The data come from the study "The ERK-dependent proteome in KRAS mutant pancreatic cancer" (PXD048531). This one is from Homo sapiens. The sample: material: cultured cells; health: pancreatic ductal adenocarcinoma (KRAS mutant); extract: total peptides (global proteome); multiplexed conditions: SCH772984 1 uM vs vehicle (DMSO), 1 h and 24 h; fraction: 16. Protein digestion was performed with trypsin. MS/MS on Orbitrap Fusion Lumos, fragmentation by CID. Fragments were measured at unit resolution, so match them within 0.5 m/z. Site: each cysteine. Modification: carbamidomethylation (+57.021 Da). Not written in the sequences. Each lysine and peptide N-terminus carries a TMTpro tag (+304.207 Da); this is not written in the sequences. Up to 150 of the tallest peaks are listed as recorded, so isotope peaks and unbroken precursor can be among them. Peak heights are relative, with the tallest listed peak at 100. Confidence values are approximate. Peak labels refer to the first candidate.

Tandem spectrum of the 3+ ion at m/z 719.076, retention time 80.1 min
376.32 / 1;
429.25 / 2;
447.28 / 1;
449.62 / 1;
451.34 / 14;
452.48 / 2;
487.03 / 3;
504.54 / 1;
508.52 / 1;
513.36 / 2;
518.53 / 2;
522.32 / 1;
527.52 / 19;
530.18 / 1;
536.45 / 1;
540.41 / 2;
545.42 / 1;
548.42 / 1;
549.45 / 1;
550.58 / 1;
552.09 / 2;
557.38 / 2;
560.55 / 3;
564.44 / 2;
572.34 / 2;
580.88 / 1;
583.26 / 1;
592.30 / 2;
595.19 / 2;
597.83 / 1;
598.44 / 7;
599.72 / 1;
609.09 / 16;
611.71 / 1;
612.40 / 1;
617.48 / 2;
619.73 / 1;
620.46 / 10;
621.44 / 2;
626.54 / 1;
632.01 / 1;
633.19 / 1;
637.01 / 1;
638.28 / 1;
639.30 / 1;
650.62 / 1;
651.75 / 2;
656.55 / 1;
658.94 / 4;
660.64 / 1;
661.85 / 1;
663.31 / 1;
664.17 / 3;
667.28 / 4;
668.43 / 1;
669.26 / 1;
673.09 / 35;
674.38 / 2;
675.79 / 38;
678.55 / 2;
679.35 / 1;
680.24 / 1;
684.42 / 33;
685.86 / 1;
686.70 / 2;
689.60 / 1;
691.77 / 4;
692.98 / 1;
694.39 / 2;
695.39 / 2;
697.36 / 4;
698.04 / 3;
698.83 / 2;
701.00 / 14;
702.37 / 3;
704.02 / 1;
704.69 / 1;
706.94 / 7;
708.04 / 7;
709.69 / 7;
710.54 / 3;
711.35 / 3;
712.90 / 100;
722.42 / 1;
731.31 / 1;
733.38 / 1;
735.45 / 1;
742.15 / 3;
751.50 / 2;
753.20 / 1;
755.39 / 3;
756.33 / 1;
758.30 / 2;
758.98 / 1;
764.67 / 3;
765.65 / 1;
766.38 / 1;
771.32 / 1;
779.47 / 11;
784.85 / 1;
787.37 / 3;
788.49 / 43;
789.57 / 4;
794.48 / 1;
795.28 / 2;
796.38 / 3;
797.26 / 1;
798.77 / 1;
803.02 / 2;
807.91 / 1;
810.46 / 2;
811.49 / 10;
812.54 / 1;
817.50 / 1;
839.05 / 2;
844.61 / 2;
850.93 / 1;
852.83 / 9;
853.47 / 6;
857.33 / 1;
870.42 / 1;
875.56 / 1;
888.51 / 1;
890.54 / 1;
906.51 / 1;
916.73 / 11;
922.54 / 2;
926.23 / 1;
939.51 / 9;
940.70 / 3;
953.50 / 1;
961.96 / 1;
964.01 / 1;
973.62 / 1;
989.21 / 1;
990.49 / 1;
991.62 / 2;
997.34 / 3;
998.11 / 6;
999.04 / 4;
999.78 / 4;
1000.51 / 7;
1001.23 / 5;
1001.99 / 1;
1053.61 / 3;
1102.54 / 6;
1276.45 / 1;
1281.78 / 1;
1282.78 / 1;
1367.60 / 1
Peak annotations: y1 (451.34) | y2 (598.44) | y4 (811.49) | y5 (939.51) | y6 (1102.54) | y6^2 (552.09) | y7^2 (620.46) | y8^2 (684.42) | y9^2 (742.15) | b3 (560.55) | b5 (788.49) | b6 (916.73) | b7 (1053.61) | b7^2 (527.52) | b8^2 (609.09) | b9^2 (673.09) | b11^2 (779.47) | b12^2 (852.83) | y3-NH3 (695.39) | y5-NH3 (922.54) | y1 13C (452.48) | b5 13C (789.57) | y4 13C (812.54) | y5 13C (940.70)
Leading candidate: AALLN(+0.98)QHYQVNFK (prob. 95%)
Modifications: deamidation on N5 | Calculated mass: 2154.2083 Da | Share of listed intensity explained: 40% | Backbone bonds with an ion: 9 of 12 | Protein: Bifunctional glutamate/proline--tRNA ligase (EPRS1, P07814) | Protein's organism: Homo sapiens | Order not shown by the fragments: A1-L3, V10-N11